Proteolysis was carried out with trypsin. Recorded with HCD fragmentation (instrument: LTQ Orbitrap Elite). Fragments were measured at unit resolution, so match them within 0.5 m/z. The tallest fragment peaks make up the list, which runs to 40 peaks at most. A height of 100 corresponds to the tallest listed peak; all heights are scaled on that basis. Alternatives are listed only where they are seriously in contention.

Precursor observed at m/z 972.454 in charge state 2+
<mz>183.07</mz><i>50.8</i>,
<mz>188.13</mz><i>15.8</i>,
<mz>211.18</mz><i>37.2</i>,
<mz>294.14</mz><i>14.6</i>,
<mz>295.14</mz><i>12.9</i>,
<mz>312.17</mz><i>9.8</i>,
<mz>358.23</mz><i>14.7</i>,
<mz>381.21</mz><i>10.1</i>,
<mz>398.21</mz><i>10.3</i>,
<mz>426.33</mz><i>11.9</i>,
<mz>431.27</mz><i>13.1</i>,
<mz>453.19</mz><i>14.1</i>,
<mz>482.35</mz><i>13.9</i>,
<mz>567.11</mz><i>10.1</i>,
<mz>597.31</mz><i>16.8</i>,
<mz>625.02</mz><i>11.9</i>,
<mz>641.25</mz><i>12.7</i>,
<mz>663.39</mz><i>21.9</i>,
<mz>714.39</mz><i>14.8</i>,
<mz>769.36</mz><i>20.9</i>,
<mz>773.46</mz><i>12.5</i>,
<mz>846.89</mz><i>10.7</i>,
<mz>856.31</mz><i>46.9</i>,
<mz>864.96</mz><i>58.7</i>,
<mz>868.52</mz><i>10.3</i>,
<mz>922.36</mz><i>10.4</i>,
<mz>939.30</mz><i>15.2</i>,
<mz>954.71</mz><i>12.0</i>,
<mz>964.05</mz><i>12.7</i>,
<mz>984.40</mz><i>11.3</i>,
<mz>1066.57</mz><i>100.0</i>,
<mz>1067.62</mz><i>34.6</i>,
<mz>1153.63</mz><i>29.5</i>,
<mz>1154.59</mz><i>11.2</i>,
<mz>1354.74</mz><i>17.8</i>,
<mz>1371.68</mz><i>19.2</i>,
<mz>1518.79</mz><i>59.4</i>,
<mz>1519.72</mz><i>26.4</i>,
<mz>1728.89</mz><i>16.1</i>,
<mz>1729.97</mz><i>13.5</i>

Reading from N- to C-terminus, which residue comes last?
Lysine, K.

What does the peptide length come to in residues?
17 amino acid residues.

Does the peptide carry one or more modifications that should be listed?
Yes; dioxidation on W6.

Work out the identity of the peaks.
294.14 -> y(2), 381.21 -> y(3), 482.35 -> y(4), 597.31 -> y(5), 769.36 -> y(7), 856.31 -> y(8), 1066.57 -> y(10), 1153.63 -> y(11), 1371.68 -> y(12), 1518.79 -> y(13), 1728.89 -> y(15), 864.96 -> y(15)++, 426.33 -> b(4), 1354.74 -> y(12)-NH3, 773.46 -> b(6)-H2O, 188.13 -> a(2), 398.21 -> a(4), 1067.62 -> y(10) M+1, 1154.59 -> y(11) M+1, 1519.72 -> y(13) M+1, 1729.97 -> y(15) M+1

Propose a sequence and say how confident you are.
NTPIFW[+31.9898]SPLSGDDTSFK
Confidence: 0.90

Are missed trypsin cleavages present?
Count: 0.